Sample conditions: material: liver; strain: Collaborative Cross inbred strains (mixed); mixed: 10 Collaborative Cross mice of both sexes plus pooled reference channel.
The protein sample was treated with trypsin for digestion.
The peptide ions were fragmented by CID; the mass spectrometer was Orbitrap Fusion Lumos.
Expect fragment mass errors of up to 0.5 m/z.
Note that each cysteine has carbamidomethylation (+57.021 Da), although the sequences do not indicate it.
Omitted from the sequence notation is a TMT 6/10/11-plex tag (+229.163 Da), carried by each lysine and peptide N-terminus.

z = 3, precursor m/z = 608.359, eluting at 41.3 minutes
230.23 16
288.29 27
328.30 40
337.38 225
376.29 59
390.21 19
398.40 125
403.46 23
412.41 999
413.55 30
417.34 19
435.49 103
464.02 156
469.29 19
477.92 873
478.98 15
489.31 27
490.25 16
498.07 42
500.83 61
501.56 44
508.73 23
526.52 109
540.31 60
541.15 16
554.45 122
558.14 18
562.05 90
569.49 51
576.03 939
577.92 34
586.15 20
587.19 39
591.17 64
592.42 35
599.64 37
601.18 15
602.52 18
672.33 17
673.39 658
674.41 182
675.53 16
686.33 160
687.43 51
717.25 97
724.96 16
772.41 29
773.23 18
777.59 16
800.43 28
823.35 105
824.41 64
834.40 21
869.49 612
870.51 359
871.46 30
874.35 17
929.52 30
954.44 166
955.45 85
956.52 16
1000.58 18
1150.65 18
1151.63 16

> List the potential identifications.
SQLQHMPVPSIK, near certain

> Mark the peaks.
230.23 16 unassigned
288.29 27 unassigned
328.30 40 unassigned
337.38 225 y4++
376.29 59 y1
390.21 19 unassigned
398.40 125 unassigned
403.46 23 unassigned
412.41 999 b5++
413.55 30 unassigned
417.34 19 unassigned
435.49 103 y6++
464.02 156 unassigned
469.29 19 unassigned
477.92 873 b6++
478.98 15 unassigned
489.31 27 y2
490.25 16 unassigned
498.07 42 unassigned
500.83 61 y7++
501.56 44 unassigned
508.73 23 unassigned
526.52 109 b7++
540.31 60 b3-H2O
541.15 16 b3-H2O isotope
554.45 122 unassigned
558.14 18 unassigned
562.05 90 unassigned
569.49 51 y8++
576.03 939 b8++
577.92 34 unassigned
586.15 20 unassigned
587.19 39 unassigned
591.17 64 unassigned
592.42 35 unassigned
599.64 37 unassigned
601.18 15 unassigned
602.52 18 unassigned
672.33 17 unassigned
673.39 658 y4
674.41 182 y4 isotope
675.53 16 unassigned
686.33 160 b4
687.43 51 b4 isotope
717.25 97 unassigned
724.96 16 unassigned
772.41 29 y5
773.23 18 y5 isotope
777.59 16 unassigned
800.43 28 unassigned
823.35 105 b5
824.41 64 b5 isotope
834.40 21 unassigned
869.49 612 y6
870.51 359 y6 isotope
871.46 30 unassigned
874.35 17 unassigned
929.52 30 unassigned
954.44 166 b6
955.45 85 b6 isotope
956.52 16 unassigned
1000.58 18 y7
1150.65 18 unassigned
1151.63 16 unassigned

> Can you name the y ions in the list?
y1, y2, y4, y5, y6, y7 and y8.

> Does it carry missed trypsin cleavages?
Missed cleavages: none.

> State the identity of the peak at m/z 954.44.
m/z 954.44 is b6: the first 6 residues (SQLQHM), charge 1+.